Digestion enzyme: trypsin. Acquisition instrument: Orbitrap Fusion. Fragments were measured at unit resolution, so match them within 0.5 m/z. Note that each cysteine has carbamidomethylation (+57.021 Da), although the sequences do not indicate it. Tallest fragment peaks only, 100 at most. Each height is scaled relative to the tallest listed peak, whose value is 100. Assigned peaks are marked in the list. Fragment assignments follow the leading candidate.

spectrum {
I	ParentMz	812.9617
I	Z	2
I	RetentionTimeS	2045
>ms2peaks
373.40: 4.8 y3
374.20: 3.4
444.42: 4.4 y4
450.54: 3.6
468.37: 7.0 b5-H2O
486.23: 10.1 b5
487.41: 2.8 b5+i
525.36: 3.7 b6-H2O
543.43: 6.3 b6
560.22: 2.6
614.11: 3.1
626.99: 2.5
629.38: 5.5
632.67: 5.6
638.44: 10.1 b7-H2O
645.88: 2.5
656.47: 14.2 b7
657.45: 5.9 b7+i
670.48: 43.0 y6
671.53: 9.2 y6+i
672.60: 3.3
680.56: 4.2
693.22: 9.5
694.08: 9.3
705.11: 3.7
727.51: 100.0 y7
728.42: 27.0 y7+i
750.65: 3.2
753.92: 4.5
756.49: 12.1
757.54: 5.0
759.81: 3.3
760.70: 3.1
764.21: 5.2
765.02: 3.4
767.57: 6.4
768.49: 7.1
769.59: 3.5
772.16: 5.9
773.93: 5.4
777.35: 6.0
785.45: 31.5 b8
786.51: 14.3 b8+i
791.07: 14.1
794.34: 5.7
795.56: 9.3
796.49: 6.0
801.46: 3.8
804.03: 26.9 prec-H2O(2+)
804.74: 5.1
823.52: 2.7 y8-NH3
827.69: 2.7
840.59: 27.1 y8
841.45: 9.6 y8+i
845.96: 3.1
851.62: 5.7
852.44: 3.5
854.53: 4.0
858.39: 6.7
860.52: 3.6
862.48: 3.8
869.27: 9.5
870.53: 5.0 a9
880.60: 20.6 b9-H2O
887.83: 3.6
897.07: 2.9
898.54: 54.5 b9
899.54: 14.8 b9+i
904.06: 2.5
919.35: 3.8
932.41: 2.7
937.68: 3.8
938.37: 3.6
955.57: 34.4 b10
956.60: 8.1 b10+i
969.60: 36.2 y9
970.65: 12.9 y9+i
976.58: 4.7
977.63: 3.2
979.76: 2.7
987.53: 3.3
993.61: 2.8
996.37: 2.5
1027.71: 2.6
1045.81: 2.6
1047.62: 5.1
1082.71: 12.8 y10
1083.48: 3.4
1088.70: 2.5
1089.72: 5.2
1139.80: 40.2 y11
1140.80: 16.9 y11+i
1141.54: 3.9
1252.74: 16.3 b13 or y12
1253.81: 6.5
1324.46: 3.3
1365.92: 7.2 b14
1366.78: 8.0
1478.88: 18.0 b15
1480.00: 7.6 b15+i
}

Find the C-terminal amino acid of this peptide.
That is lysine (K).

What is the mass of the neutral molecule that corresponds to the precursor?
1623.909 Da, found by subtracting 1.00728 from the m/z and multiplying the difference by 2.

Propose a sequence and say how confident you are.
TEAALGLEIGPEAIIK
Assignment confidence: 0.99

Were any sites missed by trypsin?
No missed cleavages.

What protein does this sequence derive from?
Corrinoid protein (PTZ04_02875, A0ABT5UJW4), residues 24 to 39 (shared; other genes: 2).

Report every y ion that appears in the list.
y3, y4, y6, y7, y8, y9, y10 and y11.

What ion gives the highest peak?
Assignment for m/z 727.51: y7, i.e. the last 7 residues (GPEAIIK), charge 1+.